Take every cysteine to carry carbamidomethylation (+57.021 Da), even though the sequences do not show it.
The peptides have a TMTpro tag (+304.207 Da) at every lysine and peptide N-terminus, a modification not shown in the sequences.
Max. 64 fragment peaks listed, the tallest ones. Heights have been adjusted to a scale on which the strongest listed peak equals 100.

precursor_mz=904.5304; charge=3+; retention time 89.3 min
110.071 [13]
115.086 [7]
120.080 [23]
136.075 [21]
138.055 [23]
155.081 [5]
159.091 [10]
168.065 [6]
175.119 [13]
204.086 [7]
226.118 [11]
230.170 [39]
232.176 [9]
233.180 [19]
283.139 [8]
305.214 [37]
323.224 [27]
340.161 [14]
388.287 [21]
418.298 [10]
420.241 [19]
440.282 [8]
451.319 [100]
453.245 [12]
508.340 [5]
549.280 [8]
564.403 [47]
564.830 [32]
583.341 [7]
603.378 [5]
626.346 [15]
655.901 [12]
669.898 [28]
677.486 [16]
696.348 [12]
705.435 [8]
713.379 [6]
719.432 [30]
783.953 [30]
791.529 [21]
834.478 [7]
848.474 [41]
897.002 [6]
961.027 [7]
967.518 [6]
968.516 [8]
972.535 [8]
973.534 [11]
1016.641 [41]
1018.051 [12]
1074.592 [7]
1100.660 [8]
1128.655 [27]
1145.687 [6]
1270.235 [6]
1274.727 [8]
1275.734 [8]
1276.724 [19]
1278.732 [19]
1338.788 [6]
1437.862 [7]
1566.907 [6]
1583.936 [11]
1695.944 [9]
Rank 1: DEFKPLVEEPQNLIK
Match confidence: 0.99
Other contenders: none found
Modified residues: only the fixed ones
Elemental formula: C106[13C]21H206N22[15N]6O35
Error: -1.2 ppm
Explained intensity: 63%
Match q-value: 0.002
Protein match: Albumin (ALB, P02768)
Measured neutral mass: 2710.569 Da
Peptide ends: one end was not made by the enzyme
Order not fixed by the main ion series: P5-L6
Annotation: 120.080 [imm. F], 226.118 [int(PQ)], 305.214 [whole tag], 340.161 [int(PQN)], 420.241 [b1], 451.319 [y1], 453.245 [int(PQNL)], 549.280 [b2], 564.403 [y2], 564.830 [b4 2+], 669.898 [b6 2+], 677.486 [y3], 696.348 [b3], 719.432 [b7 2+], 783.953 [b8 2+], 791.529 [y4], 848.474 [b9 2+], 897.002 [b10 2+], 961.027 [b11 2+], 1016.641 [y6], 1018.051 [b12 2+], 1074.592 [b13 2+], 1100.660 [a4], 1128.655 [b4], 1145.687 [y7], 1274.727 [y8], 1275.734 [y8 isotope], 1338.788 [b6], 1437.862 [b7], 1566.907 [b8], 1583.936 [y11], 1695.944 [b9]

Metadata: Source species: Homo sapiens. Proteolysis: trypsin. Recorded with HCD fragmentation (instrument: Orbitrap Exploris 480).